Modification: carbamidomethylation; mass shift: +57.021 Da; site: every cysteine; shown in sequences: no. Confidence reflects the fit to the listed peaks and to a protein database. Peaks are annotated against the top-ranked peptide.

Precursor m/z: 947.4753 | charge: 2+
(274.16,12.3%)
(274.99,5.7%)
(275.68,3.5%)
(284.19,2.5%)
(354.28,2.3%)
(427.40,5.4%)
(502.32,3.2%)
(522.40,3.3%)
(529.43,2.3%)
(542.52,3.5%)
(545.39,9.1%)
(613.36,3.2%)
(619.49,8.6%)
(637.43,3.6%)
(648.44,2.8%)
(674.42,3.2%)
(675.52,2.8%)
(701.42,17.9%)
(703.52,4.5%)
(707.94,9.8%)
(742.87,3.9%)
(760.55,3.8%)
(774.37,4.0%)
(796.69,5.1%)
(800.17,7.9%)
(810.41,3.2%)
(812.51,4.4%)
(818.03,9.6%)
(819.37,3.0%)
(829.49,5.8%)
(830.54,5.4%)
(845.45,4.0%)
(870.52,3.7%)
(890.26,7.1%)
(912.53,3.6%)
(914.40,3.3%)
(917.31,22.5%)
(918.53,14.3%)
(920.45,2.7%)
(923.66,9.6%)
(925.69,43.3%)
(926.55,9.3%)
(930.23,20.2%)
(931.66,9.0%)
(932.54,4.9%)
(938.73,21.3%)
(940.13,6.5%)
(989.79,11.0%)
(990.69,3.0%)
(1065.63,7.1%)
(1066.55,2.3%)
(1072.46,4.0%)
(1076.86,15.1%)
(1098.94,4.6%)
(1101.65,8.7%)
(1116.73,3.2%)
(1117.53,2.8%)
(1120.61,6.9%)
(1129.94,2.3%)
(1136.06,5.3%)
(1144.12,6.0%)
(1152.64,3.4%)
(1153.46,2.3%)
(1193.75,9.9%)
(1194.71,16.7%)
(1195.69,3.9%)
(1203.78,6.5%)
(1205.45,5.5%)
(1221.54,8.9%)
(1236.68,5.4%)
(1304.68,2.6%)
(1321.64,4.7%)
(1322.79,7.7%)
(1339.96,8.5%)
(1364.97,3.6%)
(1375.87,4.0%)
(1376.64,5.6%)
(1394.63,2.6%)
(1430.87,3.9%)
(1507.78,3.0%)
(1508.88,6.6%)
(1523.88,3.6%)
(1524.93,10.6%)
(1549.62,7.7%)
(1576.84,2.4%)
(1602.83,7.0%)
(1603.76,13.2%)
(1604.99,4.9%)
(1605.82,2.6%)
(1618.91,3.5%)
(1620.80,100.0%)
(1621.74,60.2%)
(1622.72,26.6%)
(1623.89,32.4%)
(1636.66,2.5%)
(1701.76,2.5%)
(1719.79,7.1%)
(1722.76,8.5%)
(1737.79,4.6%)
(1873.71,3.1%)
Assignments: 274.16 = y2 | 701.42 = b6 | 760.55 = y7 | 812.51 = b7-NH3 | 938.73 = prec-H2O^2+ | 1065.63 = y10 | 1066.55 = y10 13C | 1116.73 = b10-H2O | 1193.75 = y11 | 1221.54 = b11 | 1304.68 = y12-H2O | 1322.79 = y12 | 1375.87 = y13-H2O | 1376.64 = y13-NH3 | 1430.87 = b13-H2O | 1507.78 = y14 | 1602.83 = b15-H2O | 1603.76 = b15-NH3 | 1618.91 = y15-H2O | 1620.80 = b15 | 1621.74 = b15 13C | 1701.76 = b16-H2O | 1719.79 = b16
Match: TRENAEKFASSVQGDVR, very strong, 98%
Calculated mass: 1892.9341 Da
Error: +1.1 ppm
Cleavages seen: 8 of 16
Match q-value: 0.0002
Protein's organism: Rattus norvegicus

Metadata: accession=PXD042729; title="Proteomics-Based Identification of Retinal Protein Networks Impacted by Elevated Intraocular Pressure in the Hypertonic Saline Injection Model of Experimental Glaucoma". The sample derives from Rattus norvegicus. Protein cleavage by trypsin. Acquisition instrument: LTQ Orbitrap Velos. Fragment tolerance: 0.5 m/z.